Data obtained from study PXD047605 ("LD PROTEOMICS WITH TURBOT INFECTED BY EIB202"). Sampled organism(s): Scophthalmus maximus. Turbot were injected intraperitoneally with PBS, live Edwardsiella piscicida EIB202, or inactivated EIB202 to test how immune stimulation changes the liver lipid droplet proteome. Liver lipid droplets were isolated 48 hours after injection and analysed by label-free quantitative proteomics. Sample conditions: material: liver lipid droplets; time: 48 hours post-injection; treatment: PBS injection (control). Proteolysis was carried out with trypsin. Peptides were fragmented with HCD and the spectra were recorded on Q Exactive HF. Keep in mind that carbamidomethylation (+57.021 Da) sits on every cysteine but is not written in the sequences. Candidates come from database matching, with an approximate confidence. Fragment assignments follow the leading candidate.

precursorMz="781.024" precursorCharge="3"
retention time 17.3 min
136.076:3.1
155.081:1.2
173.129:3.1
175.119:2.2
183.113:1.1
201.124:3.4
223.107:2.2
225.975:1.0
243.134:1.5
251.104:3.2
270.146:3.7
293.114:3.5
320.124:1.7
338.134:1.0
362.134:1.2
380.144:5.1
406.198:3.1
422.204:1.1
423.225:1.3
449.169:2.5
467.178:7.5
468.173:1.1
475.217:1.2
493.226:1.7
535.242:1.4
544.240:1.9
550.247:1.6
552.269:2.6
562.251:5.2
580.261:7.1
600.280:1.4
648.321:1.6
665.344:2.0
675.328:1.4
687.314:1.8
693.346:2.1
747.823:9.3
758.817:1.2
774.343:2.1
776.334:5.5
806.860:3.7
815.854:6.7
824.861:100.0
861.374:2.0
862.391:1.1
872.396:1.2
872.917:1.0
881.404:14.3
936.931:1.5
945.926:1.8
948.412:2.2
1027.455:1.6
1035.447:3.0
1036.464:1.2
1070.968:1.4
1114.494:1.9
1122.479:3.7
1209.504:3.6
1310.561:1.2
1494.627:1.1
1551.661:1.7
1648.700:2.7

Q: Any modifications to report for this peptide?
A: No, there is none to report.

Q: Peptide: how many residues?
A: Residues: 23.

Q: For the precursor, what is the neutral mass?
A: Neutral mass = 3 × (m/z − 1.00728) = 2340.050 Da.

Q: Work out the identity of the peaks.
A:
| m/z | ion |
|---|---|
| 175.119 | y1 |
| 600.280 | y5 |
| 687.314 | y6 |
| 774.343 | y7 |
| 861.374 | y8 |
| 948.412 | y9 |
| 1035.447 | y10 |
| 1122.479 | y11 |
| 1209.504 | y12 |
| 1310.561 | y13 |
| 1494.627 | y15 |
| 747.823 | y15++ |
| 1551.661 | y16 |
| 776.334 | y16++ |
| 1648.700 | y17 |
| 824.861 | y17++ |
| 881.404 | y18++ |
| 945.926 | y19++ |
| 1027.455 | y20++ |
| 1070.968 | y21++ |
| 1114.494 | y22++ |
| 201.124 | b2 |
| 580.261 | b5 |
| 693.346 | b6 |
| 815.854 | y17-H2O++ |
| 872.396 | y18-H2O++ |
| 936.931 | y19-H2O++ |
| 183.113 | b2-H2O |
| 270.146 | b3-H2O |
| 562.251 | b5-H2O |
| 675.328 | b6-H2O |
| 173.129 | a2 |
| 552.269 | a5 |
| 155.081 | internal PG |
| 223.107 | internal SY-CO |
| 243.134 | internal EL |
| 251.104 | internal SY |
| 293.114 | internal YE |
| 320.124 | internal SSY-H2O |
| 338.134 | internal SSY |
| 362.134 | internal SYE-H2O |
| 380.144 | internal SYE |
| 406.198 | internal YEL |
| 467.178 | internal SSYE |
| 493.226 | internal SYEL |
| 136.076 | Imm-Y |

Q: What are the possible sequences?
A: ISSYELPGPSTSSSSSSSSNSHR
Conf.: 0.99
Could also be: none in contention